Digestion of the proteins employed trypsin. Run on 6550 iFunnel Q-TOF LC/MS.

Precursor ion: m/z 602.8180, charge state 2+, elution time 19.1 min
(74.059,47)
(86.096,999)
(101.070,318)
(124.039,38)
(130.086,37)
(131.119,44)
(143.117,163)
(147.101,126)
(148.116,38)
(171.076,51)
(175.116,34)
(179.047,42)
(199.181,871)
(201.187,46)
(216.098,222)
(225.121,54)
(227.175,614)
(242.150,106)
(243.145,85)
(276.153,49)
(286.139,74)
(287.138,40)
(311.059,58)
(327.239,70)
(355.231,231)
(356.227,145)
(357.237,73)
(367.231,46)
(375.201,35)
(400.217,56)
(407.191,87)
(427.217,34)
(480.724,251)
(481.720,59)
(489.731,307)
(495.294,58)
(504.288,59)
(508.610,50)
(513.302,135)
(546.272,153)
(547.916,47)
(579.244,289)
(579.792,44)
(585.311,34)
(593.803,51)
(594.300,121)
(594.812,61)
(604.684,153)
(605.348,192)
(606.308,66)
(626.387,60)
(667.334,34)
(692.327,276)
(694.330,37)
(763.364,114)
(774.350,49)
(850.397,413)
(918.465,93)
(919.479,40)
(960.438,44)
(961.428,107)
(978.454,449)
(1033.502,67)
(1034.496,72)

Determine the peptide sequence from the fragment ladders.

In neutral form, the 2+ precursor at m/z 602.8180 has a mass of 1203.621 Da.

The y-ion series, read from the C-terminus, with a start of 19.018 (water plus a proton):
y2 276.153: +257.135 = maybe A + W, or E + K, or R + T; order not shown
y3 407.191: +131.038 = M
y5 579.244: +172.053 = maybe D + G; order not shown
y6 692.327: +113.083 = L/I
y7 763.364: +71.037 = A
y8 850.397: +87.033 = S
y9 978.454: +128.057 = Q
From the last y ion up to MH+: 226.17 = a mass that would fit L/I + L/I

The b series goes from the N-terminus, and its starting value is a proton (1.007):
b2 227.175: +226.168 = a mass that would fit L/I + L/I
b3 355.231: +128.056 = Q
b5 513.302: +158.071 = maybe A + S, or G + T; order not shown
b6 626.387: +113.085 = L/I

That gives <gap 226.168>QSAL<gap 172.053>M<gap 257.135>; these steps do not settle the rest. Any L could be I.

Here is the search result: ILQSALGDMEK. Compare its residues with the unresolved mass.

IL accounts for the 226.168 gap (calc. 226.168).
GD accounts for the 172.053 gap (calc. 172.048).
EK accounts for the 257.135 gap (calc. 257.138).
Peptide mass: 1203.617 Da (calculated).

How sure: strong, 90%
Peaks accounted for: y2+ (276.153) | y3+ (407.191) | y5+ (579.244) | y6+ (692.327) | y7+ (763.364) | y8+ (850.397) | y9+ (978.454) | y9++ (489.731) | y10++ (546.272) | b2+ (227.175) | b3+ (355.231) | b5+ (513.302) | b6+ (626.387) | y1-NH3+ (130.086) | y9-H2O+ (960.438) | y9-NH3+ (961.428) | y9-H2O++ (480.724) | b5-H2O+ (495.294) | a2+ (199.181) | a3+ (327.239) | precursor-H2O++ (593.803) | precursor-NH3++ (594.300) | int. QS (216.098) | int. LQ (242.150) | int. LGD (286.139) | int. LQSA (400.217) | Imm-L/I (86.096) | Imm-Q (101.070)